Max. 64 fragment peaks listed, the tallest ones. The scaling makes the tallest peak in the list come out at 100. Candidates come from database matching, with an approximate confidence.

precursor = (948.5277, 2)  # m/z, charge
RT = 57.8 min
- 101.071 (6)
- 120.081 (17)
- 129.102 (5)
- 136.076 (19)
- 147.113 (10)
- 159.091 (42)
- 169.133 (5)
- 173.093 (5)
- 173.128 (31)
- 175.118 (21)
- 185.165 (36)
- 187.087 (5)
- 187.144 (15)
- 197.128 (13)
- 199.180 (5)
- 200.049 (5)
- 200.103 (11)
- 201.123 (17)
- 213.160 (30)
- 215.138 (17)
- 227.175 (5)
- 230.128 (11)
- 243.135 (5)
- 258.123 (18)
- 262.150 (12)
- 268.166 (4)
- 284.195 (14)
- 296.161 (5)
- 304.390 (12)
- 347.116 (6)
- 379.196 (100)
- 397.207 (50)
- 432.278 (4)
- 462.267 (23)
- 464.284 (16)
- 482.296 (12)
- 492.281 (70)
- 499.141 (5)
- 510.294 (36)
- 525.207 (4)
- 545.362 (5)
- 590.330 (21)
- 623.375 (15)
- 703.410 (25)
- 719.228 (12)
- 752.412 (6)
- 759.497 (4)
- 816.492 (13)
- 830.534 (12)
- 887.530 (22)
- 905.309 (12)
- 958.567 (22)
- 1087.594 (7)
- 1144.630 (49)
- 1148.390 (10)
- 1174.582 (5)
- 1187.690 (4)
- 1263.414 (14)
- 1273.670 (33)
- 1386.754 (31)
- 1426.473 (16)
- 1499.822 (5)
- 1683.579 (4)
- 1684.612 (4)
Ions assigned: 175.12: y(1), 262.15: y(2), 462.27: y(4), 590.33: y(5), 703.41: y(6), 816.49: y(7), 887.53: y(8), 958.57: y(9), 1144.63: y(11), 1273.67: y(12), 1386.75: y(13), 1499.82: y(14), 296.16: b(3), 397.21: b(4), 510.29: b(5), 623.38: b(6), 752.41: b(7), 379.20: b(4)-H2O, 492.28: b(5)-H2O, 268.17: a(3), 482.30: a(5), 173.13: internal SL-CO, 187.14: internal LT-CO, 197.13: internal LT-H2O, 199.18: internal IL-CO, 201.12: internal SL, 215.14: internal LT, 227.18: internal IL, 243.14: internal LE, 101.07: Imm-Q
Proposed peptides:
1. [Gln->pyro-Glu]-QALTILEGEAALLQSLSR | 0.99
Mods: cyclisation to pyroglutamate on the N-terminus; Molecular formula: C83H142N22O28; Calculated mass: 1895.0364 Da; Precursor error: +2.3 ppm; Backbone bonds with an ion: 13 of 17; Source protein: Uncharacterized protein (PCOR1329_LOCUS34869, A0ABN9T2S8); Protein positions: 194-211; Measured neutral mass: 1895.041 Da; Stretches of unproven order: Q1-L3, G8-E9, S15-L16

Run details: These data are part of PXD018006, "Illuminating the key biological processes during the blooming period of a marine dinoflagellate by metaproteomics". Species of origin: Prorocentrum donghaiense. Metaproteomic comparison of field-collected cells of the bloom-forming marine dinoflagellate Prorocentrum donghaiense at non-bloom, mid-bloom and late-bloom stages, asking how high biomass growth is sustained under low CO2 and inorganic nutrients. The deposited runs appear to be high-pH fractions of peptide samples. Protein digestion was performed with trypsin. Tandem mass spectra were obtained on Q Exactive HF by means of HCD fragmentation.